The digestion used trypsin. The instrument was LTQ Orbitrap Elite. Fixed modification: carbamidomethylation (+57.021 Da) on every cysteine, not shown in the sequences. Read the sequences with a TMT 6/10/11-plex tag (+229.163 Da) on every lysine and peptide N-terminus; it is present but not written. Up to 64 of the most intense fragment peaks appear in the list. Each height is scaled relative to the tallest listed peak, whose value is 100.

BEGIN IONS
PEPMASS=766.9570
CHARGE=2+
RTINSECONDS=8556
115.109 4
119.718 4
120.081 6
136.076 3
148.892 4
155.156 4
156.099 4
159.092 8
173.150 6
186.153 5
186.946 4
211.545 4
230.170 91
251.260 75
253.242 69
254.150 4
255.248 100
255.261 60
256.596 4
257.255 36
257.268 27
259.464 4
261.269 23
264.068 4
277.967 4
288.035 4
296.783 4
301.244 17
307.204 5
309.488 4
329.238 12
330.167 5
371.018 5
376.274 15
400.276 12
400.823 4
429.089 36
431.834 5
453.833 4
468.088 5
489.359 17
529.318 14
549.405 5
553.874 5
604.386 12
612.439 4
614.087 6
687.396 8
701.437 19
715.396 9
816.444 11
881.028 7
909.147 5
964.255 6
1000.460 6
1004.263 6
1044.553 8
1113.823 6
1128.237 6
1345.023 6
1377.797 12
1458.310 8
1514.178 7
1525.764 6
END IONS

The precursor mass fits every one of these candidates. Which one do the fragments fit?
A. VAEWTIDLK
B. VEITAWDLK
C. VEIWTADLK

A, i.e. VAEWTIDLK. The b and y ions that match come to 9 for A, 5 for B and 5 for C.

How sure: secure
Peak assignments: y1 (376.274), y2 (489.359), y3 (604.386), b1 (329.238), b2 (400.276), b3 (529.318), b4 (715.396), b5 (816.444), b7 (1044.553), a1 (301.244), imm. W (159.092), whole tag (230.170)